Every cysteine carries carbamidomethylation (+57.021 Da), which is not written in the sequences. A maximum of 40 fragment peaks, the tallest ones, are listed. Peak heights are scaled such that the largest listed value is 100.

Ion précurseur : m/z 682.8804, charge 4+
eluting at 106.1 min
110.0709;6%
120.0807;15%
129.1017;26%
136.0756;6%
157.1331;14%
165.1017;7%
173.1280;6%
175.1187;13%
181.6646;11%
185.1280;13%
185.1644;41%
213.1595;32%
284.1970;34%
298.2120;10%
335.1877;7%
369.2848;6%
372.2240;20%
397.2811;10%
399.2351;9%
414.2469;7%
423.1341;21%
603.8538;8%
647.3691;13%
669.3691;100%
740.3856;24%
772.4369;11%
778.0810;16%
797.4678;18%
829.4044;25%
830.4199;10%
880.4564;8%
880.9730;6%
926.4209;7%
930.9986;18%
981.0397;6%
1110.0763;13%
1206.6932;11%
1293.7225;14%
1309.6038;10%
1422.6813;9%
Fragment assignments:
  175.1187 y1 +R
  414.2469 y4 +PAA
  669.3691 y7 +PGT
  335.1877 y7++
  797.4678 y8 +K
  399.2351 y8++
  1206.6932 y13
  603.8538 y13++
  1293.7225 y14 +S
  647.3691 y14++
  772.4369 y16++ +HI
  930.9986 y19++ +TTD
  1110.0763 y23++
  740.3856 y23+++
  778.0810 y24+++ +L
  213.1595 b2 +VL
  284.1970 b3 +A
  397.2811 b4 +L
  185.1644 a2
  369.2848 a4
  157.1331 internal LA-CO
  185.1280 internal LA
  298.2120 internal LAL
  110.0709 imm H
Plausible peptides:
- VLALLGDSVTTDHISPAGAIKPGTPAAR (confidence 0.90)
Formula: C120H202N34O38
Calculated mass: 2727.4919 Da
Share of listed intensity explained: 70%
Cleavages seen: 12 of 27
Source protein: Aconitate hydratase A (acn, O53166)
Observed mass: 2727.492 Da
Order not fixed by the main ion series: V1-L2, G6-V9, T10-D12, H13-I14, P16-I20, P22-T24, P25-A27

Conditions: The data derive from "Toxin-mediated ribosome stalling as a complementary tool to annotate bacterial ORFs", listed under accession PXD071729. The biological source of the sample is Mycobacterium tuberculosis H37Rv. The digesting enzyme was trypsin. Which instrument? Orbitrap Eclipse.